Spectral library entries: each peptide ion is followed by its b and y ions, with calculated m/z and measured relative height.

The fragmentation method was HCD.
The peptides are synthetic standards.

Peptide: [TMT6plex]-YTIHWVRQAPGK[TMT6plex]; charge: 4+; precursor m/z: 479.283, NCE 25
265.679	170	y3²⁺
372.716	250	b4²⁺
376.276	40	y1
390.903	20	y8³⁺
393.234	10	b1
395.896	10	b7³⁺
433.297	90	y2
436.589	280	y9³⁺
438.582	50	b8³⁺
443.277	50	y6²⁺
462.261	190	b9³⁺
465.755	60	b5²⁺
474.284	20	y10³⁺
492.811	330	y7²⁺
494.281	130	b2
494.612	20	b10³⁺
513.619	10	b11³⁺
515.290	20	b6²⁺
530.350	160	y3
585.851	999	y8²⁺
593.340	30	b7²⁺
601.387	10	y4
607.365	420	b3
654.380	150	y9²⁺
657.369	20	b8²⁺
692.888	150	b9²⁺
744.424	70	b4

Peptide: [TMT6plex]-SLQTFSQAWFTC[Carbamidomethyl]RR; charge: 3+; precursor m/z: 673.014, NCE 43
166.114	20	y2²⁺
175.119	799	y1
246.129	40	y3²⁺
296.653	30	y4²⁺
317.202	430	b1
331.220	50	y2
370.187	40	y5²⁺
430.286	639	b2
463.227	70	y6²⁺
491.251	20	y3
498.745	70	y7²⁺
558.345	999	b3
562.775	30	y8²⁺
592.298	50	y4
606.291	30	y9²⁺
659.393	689	b4
679.825	20	y10²⁺
739.367	40	y5
794.378	30	y12²⁺
806.461	180	b5
850.920	20	y13²⁺
893.493	120	b6
921.962	30	b13²⁺
925.446	20	y6
1021.552	80	b7
1092.589	40	b8

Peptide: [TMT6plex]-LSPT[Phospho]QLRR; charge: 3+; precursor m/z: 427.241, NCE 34
166.114	20	y2²⁺
175.119	569	y1
222.656	70	y3²⁺
286.685	150	y4²⁺
331.220	40	y2
343.254	270	b1
430.286	999	b2
444.304	70	y3
553.302	20	b7²⁺
572.363	30	y4

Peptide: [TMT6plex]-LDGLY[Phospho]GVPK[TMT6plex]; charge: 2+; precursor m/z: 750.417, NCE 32
343.254	240	b1
376.276	70	y1
458.281	859	b2
473.328	999	y2
515.303	80	b3
572.397	30	y3
628.387	90	b4
629.418	110	y4
871.416	60	b5
872.448	80	y5
928.438	70	b6
985.532	40	y6
1027.506	260	b7
1042.554	290	y7
1157.581	90	y8

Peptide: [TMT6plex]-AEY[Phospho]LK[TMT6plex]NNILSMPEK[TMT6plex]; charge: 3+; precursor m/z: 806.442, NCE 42
301.207	240	b1
301.689	60	y3²⁺
376.276	589	y1
430.250	280	b2
505.318	110	y2
572.314	60	b5²⁺
580.831	30	y8²⁺
602.371	999	y3
629.336	90	b6²⁺
637.852	40	y9²⁺
673.280	120	b3
686.357	370	b7²⁺
733.412	180	y4
742.899	100	b8²⁺
786.364	60	b4
799.441	60	b9²⁺
816.481	10	y10²⁺
820.444	260	y5
842.957	10	b10²⁺
933.528	130	y6
1046.612	30	y7
1143.622	10	b5
1160.655	10	y8
1274.698	10	y9
1371.707	10	b7

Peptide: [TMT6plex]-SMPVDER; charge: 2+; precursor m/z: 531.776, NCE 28
175.119	110	y1
304.162	999	y2
317.202	30	b1
448.243	70	b2
615.310	10	y5
644.364	20	b4
759.391	400	b5
888.433	20	b6

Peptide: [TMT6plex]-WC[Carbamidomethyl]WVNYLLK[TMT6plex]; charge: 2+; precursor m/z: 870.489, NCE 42
376.276	999	y1
416.250	719	b1
489.360	569	y2
576.280	979	b2
602.444	320	y3
762.359	529	b3
765.507	210	y4
861.428	320	b4
879.550	240	y5
975.471	500	b5
978.619	120	y6
1138.534	210	b6
1164.698	40	y7
1251.618	80	b7
1324.729	50	y8
1364.702	30	b8

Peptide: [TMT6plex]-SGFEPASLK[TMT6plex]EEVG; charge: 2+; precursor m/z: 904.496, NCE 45
317.202	659	b1
374.224	999	b2
521.292	829	b3
650.335	959	b4
688.403	60	b9²⁺
747.387	250	b5
752.924	50	b10²⁺
790.451	310	y5
817.445	40	b11²⁺
818.425	190	b6
903.535	40	y6
905.457	190	b7
990.567	90	y7
1018.541	60	b8
1158.657	60	y9

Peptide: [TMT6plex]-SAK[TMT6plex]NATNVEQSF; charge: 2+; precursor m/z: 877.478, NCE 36
166.086	70	y1
253.118	50	y2
317.202	40	b1
381.177	10	y3
388.239	30	b2
516.316	170	b6²⁺
573.338	999	b7²⁺
622.872	390	b8²⁺
687.393	679	b9²⁺
745.497	50	b3
751.422	310	b10²⁺
794.938	80	b11²⁺
859.540	70	b4
930.577	50	b5
1031.625	40	b6
1145.668	160	b7
1244.736	60	b8
1373.779	70	b9